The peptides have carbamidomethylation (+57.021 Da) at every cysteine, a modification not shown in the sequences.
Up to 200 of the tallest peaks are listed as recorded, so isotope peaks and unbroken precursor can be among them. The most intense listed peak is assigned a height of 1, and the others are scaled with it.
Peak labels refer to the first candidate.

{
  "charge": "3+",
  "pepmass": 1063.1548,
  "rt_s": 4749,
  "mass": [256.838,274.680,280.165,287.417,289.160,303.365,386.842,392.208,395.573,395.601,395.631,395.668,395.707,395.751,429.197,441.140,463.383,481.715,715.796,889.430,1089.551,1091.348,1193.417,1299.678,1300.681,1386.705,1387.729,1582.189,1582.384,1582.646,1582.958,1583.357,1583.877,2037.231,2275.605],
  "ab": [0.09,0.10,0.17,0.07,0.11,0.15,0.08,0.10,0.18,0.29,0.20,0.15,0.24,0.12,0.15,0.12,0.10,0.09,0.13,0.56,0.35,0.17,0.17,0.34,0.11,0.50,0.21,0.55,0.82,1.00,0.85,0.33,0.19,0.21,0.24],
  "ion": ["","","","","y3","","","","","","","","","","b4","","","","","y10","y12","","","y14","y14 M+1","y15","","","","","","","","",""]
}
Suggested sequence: DAIEVGEVDEEEEDEISPLSLGGANMGIGGR
ID confidence: weak, 60%
Precursor neutral mass: 3186.443 Da

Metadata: The biological material was derived from Schistosoma mansoni. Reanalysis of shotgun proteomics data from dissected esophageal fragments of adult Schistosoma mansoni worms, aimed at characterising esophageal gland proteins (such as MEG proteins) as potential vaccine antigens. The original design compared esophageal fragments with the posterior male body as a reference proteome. The peptides come from proteins digested with trypsin. MS instrument: Q Exactive HF.